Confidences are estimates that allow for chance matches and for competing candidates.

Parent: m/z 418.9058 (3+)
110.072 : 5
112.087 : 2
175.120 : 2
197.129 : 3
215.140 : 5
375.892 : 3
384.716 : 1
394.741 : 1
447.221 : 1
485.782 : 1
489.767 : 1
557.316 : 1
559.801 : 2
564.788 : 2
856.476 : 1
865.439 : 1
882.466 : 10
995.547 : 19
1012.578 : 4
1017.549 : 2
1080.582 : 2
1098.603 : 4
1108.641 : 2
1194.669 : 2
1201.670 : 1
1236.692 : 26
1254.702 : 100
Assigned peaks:
  112.087 immonium R-NH3
  175.120 y1
  215.140 a2
  375.892 y9(3+)
  384.716 y6-NH3(2+)
  882.466 y7-NH3
  995.547 y8-NH3
  1012.578 y8
  1080.582 b9
  1108.641 y9-NH3
  1254.702 prec
Peptide call: EILNRSPRNR (confidence 60%) / another sequence or form (confidence 40%)

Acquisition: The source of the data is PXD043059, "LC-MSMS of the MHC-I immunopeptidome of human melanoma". The sample originates from Homo sapiens. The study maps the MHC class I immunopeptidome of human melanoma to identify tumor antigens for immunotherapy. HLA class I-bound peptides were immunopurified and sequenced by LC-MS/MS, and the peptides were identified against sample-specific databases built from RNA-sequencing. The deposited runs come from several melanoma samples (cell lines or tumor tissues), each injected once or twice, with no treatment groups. Experimental condition: extract: MHC class I immunoprecipitated peptides. These are peptides measured without any protease digest. Instrument used: orbitrap.